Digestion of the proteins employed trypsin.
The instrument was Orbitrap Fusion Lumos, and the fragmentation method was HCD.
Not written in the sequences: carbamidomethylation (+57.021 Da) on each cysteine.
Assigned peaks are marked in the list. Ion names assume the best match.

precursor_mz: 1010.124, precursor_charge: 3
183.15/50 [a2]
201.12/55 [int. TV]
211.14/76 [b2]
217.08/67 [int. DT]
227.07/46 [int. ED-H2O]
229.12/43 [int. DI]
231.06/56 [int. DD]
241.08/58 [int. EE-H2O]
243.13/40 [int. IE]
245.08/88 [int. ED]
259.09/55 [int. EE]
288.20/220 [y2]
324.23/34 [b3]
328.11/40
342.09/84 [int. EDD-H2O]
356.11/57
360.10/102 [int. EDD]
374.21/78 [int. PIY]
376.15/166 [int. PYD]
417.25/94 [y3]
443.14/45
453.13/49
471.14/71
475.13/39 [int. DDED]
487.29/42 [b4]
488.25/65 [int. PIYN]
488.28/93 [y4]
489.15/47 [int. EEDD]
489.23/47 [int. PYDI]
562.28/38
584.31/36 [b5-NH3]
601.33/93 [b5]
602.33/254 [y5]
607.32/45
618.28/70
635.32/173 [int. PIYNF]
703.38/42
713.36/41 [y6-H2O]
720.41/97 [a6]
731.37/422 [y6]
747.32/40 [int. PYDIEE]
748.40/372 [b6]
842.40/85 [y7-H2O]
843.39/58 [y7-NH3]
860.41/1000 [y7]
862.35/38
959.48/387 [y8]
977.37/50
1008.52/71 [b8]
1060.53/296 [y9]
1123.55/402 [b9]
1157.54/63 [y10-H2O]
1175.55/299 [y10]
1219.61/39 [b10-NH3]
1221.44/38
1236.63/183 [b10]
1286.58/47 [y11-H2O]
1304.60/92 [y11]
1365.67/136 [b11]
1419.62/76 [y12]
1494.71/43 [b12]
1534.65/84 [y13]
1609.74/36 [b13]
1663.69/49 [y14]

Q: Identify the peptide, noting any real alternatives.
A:
* IPIYNFPYDIEEDDEDTVEENAELR (prob. 0.99)